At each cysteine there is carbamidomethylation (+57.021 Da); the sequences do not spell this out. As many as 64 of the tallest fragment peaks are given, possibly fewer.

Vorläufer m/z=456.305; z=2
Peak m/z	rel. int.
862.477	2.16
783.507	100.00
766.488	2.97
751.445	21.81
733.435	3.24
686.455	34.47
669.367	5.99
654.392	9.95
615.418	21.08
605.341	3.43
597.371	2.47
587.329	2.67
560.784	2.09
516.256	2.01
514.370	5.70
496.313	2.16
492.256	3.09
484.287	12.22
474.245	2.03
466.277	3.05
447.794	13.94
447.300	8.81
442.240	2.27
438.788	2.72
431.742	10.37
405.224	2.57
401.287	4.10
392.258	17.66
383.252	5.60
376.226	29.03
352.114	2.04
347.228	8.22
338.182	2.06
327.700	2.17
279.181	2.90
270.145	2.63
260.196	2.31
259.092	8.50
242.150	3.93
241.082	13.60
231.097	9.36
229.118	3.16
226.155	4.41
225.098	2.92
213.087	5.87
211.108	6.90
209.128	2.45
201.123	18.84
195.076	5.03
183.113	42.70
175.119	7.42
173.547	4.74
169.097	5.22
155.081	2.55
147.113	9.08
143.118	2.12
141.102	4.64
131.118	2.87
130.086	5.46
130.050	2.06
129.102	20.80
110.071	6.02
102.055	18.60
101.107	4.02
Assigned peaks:
y1	175.12
y3	401.29
y4	514.37
y5	615.42
y6	686.46
y7	783.51
y7²⁺	392.26
b2	226.16
y7-NH3	766.49
y7-H2O²⁺	383.25
b2-NH3	209.13
b3-H2O	279.18
a1	101.11
p-H2O²⁺	447.30
p-NH3²⁺	447.79
int(PA-CO)	141.10
int(PA)	169.10
int(PAT)	270.15
int(PATLL)	496.31
Shortlist: {"KPATLLLR": "99%"}
Modified residues: none; Formula: C42H78N12O10; Source protein: Tapasin (Tapbp, Q9R233); Residues: 44-51; Taxon: Mus musculus; Observed mass: 910.595 Da; Stretches of unproven order: none

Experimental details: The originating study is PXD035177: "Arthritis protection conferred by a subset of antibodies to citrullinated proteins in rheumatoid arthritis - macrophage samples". Sampled organism(s): Mus musculus. Conditions of this sample: material: macrophage protein extract; treatment: LPS stimulation overnight; dose: 500 ng/ml LPS; extract: immunoprecipitation with biotinylated monoclonal antibody. The proteins were cleaved with trypsin. Spectra were recorded on Orbitrap Fusion Lumos using HCD fragmentation.